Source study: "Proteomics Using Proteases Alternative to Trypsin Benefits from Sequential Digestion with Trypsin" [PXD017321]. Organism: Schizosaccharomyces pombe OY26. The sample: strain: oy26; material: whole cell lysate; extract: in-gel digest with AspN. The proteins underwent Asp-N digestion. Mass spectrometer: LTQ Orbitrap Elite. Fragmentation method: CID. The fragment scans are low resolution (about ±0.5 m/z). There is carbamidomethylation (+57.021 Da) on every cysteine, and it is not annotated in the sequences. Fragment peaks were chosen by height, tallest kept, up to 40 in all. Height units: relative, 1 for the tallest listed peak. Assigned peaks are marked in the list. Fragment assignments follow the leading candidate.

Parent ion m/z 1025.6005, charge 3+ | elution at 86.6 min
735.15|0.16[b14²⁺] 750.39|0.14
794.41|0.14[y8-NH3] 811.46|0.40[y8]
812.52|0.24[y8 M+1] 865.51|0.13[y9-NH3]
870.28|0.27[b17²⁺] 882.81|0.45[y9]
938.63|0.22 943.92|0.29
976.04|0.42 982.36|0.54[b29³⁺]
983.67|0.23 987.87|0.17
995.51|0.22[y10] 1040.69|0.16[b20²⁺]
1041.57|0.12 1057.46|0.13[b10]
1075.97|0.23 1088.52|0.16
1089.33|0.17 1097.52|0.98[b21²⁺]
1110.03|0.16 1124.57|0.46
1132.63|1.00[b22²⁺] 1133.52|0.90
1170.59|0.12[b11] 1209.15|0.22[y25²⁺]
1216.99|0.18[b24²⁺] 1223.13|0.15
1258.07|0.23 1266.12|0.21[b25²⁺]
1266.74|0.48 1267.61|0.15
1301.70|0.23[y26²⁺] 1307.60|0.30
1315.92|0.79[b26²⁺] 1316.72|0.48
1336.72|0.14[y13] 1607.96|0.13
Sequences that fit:
* DKTKWGGKGVLKAVGNVNNIIAPAVVKANL	90%
Modified residues: none; Calculated monoisotopic mass: 3073.7764 Da; Explained intensity: 55%; Bond coverage: 13 of 29; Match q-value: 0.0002; Organism: Schizosaccharomyces pombe; Precursor neutral mass: 3073.780 Da; Order taken from the database: D1-K4, G6-V10, K12-V14, G15-V17, N18-I20, P23-A24, K27-N29